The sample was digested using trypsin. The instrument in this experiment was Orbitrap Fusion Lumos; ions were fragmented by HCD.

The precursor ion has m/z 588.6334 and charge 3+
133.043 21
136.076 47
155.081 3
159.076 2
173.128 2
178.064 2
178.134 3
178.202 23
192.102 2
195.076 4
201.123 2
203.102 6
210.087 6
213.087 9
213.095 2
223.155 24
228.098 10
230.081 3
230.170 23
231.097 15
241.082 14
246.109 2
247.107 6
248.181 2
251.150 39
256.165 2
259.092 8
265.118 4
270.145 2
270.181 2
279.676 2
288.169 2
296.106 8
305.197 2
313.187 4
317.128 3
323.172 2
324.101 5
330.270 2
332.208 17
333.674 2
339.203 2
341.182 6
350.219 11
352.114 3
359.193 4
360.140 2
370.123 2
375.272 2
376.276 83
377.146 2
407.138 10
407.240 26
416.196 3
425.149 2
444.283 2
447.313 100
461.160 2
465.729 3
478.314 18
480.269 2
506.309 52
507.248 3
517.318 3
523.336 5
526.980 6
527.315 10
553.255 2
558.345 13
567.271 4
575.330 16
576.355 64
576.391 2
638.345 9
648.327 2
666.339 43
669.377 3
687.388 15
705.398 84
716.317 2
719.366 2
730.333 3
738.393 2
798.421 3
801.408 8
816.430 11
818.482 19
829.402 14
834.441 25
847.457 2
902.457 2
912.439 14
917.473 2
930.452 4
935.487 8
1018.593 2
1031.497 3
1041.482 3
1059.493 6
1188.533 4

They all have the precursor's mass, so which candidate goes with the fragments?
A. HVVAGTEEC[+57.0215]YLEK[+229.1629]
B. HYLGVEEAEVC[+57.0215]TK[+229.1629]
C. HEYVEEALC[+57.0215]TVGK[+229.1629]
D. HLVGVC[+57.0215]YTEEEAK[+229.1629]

Option D: HLVGVC[+57.0215]YTEEEAK[+229.1629]. Matched b and y fragment ions: 2 for A, 1 for B, 1 for C and 17 for D.

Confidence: 0.99
Labelled peaks: 133.04 -> imm. C(cam) | 136.08 -> imm. Y | 203.10 -> int TE-CO | 213.09 -> int TE-H2O | 223.16 -> a_2+ | 230.17 -> intact tag | 231.10 -> int TE | 241.08 -> int EE-H2O | 247.11 -> int YT-H2O | 251.15 -> b_2+ | 256.17 -> int VGV | 259.09 -> int EE | 265.12 -> int YT | 270.18 -> int LVG | 279.68 -> y_3-H2O++ | 296.11 -> int C[+57.0215]Y-CO | 317.13 -> int GVC[+57.0215] | 324.10 -> int C[+57.0215]Y | 332.21 -> b_3-H2O+ | 333.67 -> b_6++ | 350.22 -> b_3+ | 360.14 -> int TEE | 376.28 -> y_1+ | 407.14 -> int C[+57.0215]YT-H2O | 407.24 -> b_4+ | 416.20 -> int VGVC[+57.0215] | 425.15 -> int C[+57.0215]YT | 447.31 -> y_2+ | 465.73 -> b_8++ | 478.31 -> a_5+ | 506.31 -> b_5+ | 558.35 -> y_3-H2O+ | 576.36 -> y_3+ | 638.35 -> a_6+ | 648.33 -> b_6-H2O+ | 666.34 -> b_6+ | 687.39 -> y_4-H2O+ | 705.40 -> y_4+ | 801.41 -> a_7+ | 816.43 -> y_5-H2O+ | 829.40 -> b_7+ | 834.44 -> y_5+ | 902.46 -> a_8+ | 912.44 -> b_8-H2O+ | 917.47 -> y_6-H2O+ | 930.45 -> b_8+ | 935.49 -> y_6+ | 1031.50 -> a_9+ | 1041.48 -> b_9-H2O+ | 1059.49 -> b_9+ | 1188.53 -> b_10+